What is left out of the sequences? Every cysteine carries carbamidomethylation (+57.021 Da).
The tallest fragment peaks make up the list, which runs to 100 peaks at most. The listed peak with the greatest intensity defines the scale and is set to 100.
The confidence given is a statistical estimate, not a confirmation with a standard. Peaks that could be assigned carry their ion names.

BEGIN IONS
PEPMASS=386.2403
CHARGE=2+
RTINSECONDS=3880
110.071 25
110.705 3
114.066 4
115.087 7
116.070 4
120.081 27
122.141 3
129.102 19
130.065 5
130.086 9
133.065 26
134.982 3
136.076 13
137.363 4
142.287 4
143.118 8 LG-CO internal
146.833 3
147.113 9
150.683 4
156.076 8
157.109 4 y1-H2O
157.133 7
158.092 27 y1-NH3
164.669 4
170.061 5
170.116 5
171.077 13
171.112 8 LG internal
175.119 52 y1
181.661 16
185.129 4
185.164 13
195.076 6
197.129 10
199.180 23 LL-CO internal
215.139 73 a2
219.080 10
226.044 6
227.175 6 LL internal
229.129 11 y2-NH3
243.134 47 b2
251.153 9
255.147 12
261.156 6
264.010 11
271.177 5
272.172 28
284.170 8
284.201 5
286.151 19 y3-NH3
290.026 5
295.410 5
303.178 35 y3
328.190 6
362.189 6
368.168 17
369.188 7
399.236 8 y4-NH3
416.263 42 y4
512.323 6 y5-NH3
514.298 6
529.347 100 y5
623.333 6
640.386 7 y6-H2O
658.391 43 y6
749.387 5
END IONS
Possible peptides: {"LELLGAR": "99%"}
Formula: C34H62N10O10; Explained intensity: 55%; Bond coverage: 5 of 6; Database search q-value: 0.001; Protein's organism: Mycobacterium tuberculosis; Neutral mass: 770.466 Da

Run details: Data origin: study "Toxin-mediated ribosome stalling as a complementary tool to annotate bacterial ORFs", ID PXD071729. Sampled organism(s): Mycobacterium tuberculosis H37Rv. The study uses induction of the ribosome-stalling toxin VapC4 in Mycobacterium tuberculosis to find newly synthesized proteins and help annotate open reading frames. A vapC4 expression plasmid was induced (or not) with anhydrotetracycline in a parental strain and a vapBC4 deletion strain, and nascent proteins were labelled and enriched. The sample was digested using trypsin. Analysis was carried out on Orbitrap Eclipse.